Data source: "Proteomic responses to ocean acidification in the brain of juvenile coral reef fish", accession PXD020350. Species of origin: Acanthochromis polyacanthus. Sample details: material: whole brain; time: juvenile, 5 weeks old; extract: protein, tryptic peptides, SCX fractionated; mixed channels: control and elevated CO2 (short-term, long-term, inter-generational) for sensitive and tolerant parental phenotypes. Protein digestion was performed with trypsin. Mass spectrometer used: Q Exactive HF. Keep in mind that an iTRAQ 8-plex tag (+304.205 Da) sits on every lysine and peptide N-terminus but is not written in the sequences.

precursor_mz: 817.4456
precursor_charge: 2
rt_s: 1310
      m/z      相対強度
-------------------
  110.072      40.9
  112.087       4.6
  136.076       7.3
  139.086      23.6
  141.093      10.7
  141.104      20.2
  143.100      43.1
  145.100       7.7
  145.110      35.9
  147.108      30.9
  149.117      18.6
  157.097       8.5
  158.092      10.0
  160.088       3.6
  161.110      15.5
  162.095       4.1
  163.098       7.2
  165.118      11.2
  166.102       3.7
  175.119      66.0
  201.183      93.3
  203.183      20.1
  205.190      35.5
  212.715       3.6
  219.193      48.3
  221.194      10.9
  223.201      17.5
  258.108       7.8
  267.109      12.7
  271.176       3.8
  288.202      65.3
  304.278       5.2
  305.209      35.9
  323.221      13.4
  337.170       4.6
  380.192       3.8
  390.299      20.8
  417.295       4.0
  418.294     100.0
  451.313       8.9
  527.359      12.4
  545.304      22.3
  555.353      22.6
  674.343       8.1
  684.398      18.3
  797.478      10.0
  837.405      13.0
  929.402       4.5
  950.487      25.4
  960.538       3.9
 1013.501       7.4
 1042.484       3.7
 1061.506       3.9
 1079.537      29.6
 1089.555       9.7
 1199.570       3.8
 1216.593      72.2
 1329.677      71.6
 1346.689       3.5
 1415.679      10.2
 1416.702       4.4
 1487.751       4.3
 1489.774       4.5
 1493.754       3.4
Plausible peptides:
1. LHELYEQEIR: 99%
Modified residues: only the fixed ones
Chemical formula: C66[13C]7H116N19[15N]O22
Precursor error: -0.7 ppm
Intensity explained: 55%
Organism: Acanthochromis polyacanthus
Residues whose order the peaks leave open: Q7-E8
Explained peaks:
110.07 immonium H
112.09 immonium R-NH3
136.08 immonium Y
158.09 y1-NH3
175.12 y1
258.11 EQ internal
267.11 HE internal
271.18 y2-NH3
288.20 y2
305.21 cleaved tag
380.19 HEL internal
390.30 a1
418.29 b1
527.36 a2
545.30 y4
555.35 b2
674.34 y5
684.40 b3
797.48 b4
837.41 y6
950.49 y7
960.54 b5
1061.51 y8-H2O
1079.54 y8
1199.57 y9-NH3
1216.59 y9
1329.68 b8-NH3
1346.69 b8